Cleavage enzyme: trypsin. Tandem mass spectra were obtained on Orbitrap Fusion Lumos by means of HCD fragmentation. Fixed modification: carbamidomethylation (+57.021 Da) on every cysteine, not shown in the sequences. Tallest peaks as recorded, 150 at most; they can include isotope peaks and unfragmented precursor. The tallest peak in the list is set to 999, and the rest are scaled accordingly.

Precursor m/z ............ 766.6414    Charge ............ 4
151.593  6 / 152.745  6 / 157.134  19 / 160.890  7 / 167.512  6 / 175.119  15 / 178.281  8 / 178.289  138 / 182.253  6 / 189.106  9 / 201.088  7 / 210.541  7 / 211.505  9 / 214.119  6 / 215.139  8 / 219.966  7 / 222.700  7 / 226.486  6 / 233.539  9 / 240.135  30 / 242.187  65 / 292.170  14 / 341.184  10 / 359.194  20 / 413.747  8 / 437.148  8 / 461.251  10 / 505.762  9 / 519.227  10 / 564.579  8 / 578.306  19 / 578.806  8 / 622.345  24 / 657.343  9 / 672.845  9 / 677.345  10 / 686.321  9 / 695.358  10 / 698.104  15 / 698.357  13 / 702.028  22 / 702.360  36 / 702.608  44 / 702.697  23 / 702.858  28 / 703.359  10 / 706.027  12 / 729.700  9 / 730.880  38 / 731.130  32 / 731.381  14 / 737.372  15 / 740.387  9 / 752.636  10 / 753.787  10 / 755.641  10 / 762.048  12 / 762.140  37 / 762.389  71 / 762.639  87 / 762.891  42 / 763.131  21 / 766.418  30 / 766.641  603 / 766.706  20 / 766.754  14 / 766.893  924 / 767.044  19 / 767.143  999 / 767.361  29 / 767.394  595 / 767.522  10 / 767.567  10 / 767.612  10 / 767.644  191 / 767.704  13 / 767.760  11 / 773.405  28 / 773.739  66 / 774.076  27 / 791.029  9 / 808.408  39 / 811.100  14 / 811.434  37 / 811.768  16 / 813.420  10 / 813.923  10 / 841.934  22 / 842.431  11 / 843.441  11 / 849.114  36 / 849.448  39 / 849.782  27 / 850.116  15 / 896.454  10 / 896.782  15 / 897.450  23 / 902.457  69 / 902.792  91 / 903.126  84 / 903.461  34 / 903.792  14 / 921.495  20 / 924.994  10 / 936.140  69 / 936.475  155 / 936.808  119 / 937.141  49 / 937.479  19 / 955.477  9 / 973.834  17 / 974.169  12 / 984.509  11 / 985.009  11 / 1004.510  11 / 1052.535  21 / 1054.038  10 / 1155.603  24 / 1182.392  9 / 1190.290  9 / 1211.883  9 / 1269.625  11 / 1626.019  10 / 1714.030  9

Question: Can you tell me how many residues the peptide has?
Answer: Residues: 28.

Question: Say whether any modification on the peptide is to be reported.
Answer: The answer is no.

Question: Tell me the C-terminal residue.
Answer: Arginine, written R.

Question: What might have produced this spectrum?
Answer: GSLTCNLTIHGVQGHVAYPHLADNPVHR (very high, 99%)

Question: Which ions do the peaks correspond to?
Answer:
m/z 175.119: y1
m/z 622.345: y5
m/z 737.372: y6
m/z 808.408: y7
m/z 921.495: y8
m/z 461.251: y8²⁺
m/z 1155.603: y10
m/z 578.306: y10²⁺
m/z 695.358: y12²⁺
m/z 813.420: y14²⁺
m/z 841.934: y15²⁺
m/z 1052.535: y19²⁺
m/z 702.028: y19³⁺
m/z 773.405: y21³⁺
m/z 811.100: y22³⁺
m/z 849.114: y23³⁺
m/z 902.457: y24³⁺
m/z 936.140: y25³⁺
m/z 702.360: y25⁴⁺
m/z 973.834: y26³⁺
m/z 359.194: b4
m/z 519.227: b5
m/z 897.450: y16-NH3²⁺
m/z 240.135: b3-H2O
m/z 341.184: b4-H2O
m/z 1269.625: b24-H2O²⁺
m/z 762.140: p-H2O⁴⁺
m/z 762.389: p-NH3⁴⁺
m/z 766.641: p⁴⁺
m/z 578.806: y10²⁺ M+1
m/z 702.608: y25⁴⁺ M+1
m/z 702.858: y25⁴⁺ M+2
m/z 762.639: p-NH3⁴⁺ M+1
m/z 762.891: p-NH3⁴⁺ M+2
m/z 766.893: p⁴⁺ M+1
m/z 767.143: p⁴⁺ M+2
m/z 767.394: p⁴⁺ M+3
m/z 773.739: y21³⁺ M+1
m/z 774.076: y21³⁺ M+2
m/z 811.434: y22³⁺ M+1
m/z 811.768: y22³⁺ M+2
m/z 813.923: y14²⁺ M+1
m/z 842.431: y15²⁺ M+1
m/z 849.448: y23³⁺ M+1
m/z 849.782: y23³⁺ M+2
m/z 850.116: y23³⁺ M+3
m/z 902.792: y24³⁺ M+1
m/z 903.126: y24³⁺ M+2
m/z 903.461: y24³⁺ M+3
m/z 936.475: y25³⁺ M+1
m/z 936.808: y25³⁺ M+2
m/z 937.141: y25³⁺ M+3
m/z 974.169: y26³⁺ M+1